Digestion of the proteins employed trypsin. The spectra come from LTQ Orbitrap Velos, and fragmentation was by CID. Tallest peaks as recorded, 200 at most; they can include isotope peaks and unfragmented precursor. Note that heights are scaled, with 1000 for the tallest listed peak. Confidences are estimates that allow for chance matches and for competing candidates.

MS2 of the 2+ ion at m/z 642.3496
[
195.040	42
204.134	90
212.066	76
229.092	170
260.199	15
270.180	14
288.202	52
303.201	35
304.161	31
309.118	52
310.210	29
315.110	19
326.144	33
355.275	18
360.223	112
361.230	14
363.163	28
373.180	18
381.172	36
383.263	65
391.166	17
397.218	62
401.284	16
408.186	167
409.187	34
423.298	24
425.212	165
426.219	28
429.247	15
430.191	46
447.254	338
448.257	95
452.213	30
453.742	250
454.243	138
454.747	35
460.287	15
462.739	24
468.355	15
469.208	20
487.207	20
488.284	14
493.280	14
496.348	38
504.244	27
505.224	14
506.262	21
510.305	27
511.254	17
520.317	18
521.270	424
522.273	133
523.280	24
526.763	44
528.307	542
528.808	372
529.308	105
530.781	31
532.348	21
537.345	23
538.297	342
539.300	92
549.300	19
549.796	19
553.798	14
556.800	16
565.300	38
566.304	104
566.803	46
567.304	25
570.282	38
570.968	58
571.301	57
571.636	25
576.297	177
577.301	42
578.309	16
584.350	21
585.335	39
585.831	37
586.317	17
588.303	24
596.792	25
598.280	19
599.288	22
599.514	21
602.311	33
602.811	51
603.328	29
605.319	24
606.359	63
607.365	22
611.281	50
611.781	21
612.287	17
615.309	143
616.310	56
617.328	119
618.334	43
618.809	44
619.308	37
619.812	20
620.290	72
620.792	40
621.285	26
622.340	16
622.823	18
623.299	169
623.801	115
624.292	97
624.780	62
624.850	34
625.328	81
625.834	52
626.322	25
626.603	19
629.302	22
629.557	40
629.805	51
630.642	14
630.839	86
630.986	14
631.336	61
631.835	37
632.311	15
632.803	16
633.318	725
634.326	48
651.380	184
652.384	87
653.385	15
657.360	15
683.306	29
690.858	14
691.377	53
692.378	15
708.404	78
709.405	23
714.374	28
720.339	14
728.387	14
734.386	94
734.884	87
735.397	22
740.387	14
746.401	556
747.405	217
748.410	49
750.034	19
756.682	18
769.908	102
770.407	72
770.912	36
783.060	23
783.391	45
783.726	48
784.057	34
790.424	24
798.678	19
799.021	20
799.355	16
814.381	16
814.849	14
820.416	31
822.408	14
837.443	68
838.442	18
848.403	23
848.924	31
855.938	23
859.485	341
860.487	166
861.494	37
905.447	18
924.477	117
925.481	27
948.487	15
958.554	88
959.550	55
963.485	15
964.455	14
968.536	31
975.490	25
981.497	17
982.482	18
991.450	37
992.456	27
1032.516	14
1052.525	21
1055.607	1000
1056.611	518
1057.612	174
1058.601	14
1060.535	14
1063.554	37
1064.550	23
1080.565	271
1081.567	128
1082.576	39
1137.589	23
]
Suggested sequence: NNPVLIGESGVGK
Assignment confidence: very strong, 99%
PTMs: none
Formula: C55H94N16O19
Calculated monoisotopic mass: 1282.6881 Da
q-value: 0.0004
Precursor neutral mass: 1282.685 Da
Fragment annotation:
204.134  y2
212.066  b2-NH3
229.092  b2
303.201  y3
309.118  b3-NH3
310.210  internal-PVL
326.144  b3
360.223  y4
361.230  y4 13C
383.263  internal-VLIG
397.218  a4
408.186  b4-NH3
409.187  b4-NH3 13C
423.298  internal-PVLI
425.212  b4
426.219  b4 13C
429.247  y5-H2O
447.254  y5
448.257  y5 13C
510.305  a5
521.270  b5-NH3
522.273  b5-NH3 13C
523.280  b5-NH3 13C2
528.307  y11^2
528.808  y11^2 13C
529.308  y11^2 13C2
538.297  b5
539.300  b5 13C
576.297  y6
577.301  y6 13C
578.309  y6 13C2
615.309  y7-H2O
616.310  y7-H2O 13C
633.318  y7
634.326  y7 13C
651.380  b6
652.384  b6 13C
653.385  b6 13C2
691.377  b7-NH3
692.378  b7-NH3 13C
708.404  b7
709.405  b7 13C
728.387  y8-H2O
746.401  y8
747.405  y8 13C
748.410  y8 13C2
820.416  b8-NH3
837.443  b8
838.442  b8 13C
859.485  y9
860.487  y9 13C
861.494  y9 13C2
924.477  b9
925.481  b9 13C
958.554  y10
959.550  y10 13C
963.485  b10-H2O
981.497  b10
1055.607  y11
1056.611  y11 13C
1057.612  y11 13C2
1080.565  b11
1081.567  b11 13C
1082.576  b11 13C2
1137.589  b12